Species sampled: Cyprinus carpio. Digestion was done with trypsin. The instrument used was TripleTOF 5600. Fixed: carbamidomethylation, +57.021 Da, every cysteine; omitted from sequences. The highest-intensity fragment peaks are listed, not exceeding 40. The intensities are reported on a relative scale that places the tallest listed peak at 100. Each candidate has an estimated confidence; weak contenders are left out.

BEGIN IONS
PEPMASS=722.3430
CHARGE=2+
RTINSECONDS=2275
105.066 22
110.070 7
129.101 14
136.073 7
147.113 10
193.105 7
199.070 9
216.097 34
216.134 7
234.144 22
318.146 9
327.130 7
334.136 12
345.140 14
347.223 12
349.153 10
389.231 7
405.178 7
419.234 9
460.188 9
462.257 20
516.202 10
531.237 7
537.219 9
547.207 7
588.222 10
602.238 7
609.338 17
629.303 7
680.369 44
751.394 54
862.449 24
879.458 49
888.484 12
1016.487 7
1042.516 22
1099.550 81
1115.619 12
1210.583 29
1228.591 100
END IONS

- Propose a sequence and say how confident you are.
  SQEGYQAAFDISK (99%)

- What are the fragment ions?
  y1-H2O (129.101) | imm Y (136.073) | y1 (147.113) | b2-NH3 (199.070) | b2 (216.097) | y2-H2O (216.134) | y2 (234.144) | b3-H2O (327.130) | b3 (345.140) | y3 (347.223) | int GYQ (349.153) | int AAFD (405.178) | y4 (462.257) | b5-H2O (547.207) | y6 (680.369) | y7 (751.394) | y8 (879.458) | y9 (1042.516) | y10 (1099.550) | y11-H2O (1210.583) | y11 (1228.591)